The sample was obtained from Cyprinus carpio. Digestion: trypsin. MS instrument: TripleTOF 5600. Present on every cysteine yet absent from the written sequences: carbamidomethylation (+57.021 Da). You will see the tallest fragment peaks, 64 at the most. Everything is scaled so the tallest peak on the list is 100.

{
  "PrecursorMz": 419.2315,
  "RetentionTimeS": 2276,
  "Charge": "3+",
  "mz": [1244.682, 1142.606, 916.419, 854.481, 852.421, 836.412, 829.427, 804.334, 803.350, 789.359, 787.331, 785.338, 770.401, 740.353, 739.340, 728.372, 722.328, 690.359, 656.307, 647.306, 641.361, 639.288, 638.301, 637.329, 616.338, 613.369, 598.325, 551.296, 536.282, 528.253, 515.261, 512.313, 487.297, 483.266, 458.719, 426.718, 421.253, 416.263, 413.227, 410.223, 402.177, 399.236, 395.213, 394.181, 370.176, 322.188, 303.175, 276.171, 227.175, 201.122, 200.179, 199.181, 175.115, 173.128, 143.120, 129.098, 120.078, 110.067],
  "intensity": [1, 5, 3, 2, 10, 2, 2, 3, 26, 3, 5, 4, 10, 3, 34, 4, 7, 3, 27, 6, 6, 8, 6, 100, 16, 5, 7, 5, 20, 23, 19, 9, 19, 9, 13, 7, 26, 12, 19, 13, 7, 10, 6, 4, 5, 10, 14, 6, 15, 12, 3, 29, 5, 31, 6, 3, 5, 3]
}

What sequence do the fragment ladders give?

The precursor has m/z 419.2315 and charge 3+, which gives a neutral mass of 1254.673 Da.

y series (read from the C-terminus; start 19.018, water plus a proton):
y2 276.171: +257.153 = perhaps E + K, or R + T (order unknown)
y3 413.227: +137.056 = H
y4 528.253: +115.026 = D
y5 656.307: +128.054 = Q
y6 803.350: +147.043 = M(+15.99)
y7 916.419: +113.069 = L/I
y9 1142.606: +226.187 = tentatively L/I + L/I
From the last y ion up to MH+: 113.07 = L/I

What the steps support is L{226.187}LM(ox)QDH{257.153}; they leave the rest open. Leu and Ile weigh the same, so both are written L.

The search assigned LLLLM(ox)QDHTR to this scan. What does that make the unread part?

Gap 226.187 -> LL (226.168)
Gap 257.153 -> TR (257.149)
Total: 1254.675 Da calculated, 1254.673 Da from the precursor.

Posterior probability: 0.99
Labelled peaks: a2 at 199.181, y5 at 656.307, y6 at 803.350, y4 at 528.253, y3 at 413.227, y8++ at 515.261, internal-LLLM(ox) at 487.297, b2 at 227.175, y7++ at 458.719, y5-NH3 at 639.288, y7-CH4SO++ at 426.718, y6++ at 402.177, y5-H2O at 638.301, y2 at 276.171, y3-H2O at 395.213, y6-CH4SO++ at 370.176, y9 at 1142.606, y6-H2O at 785.338, y7 at 916.419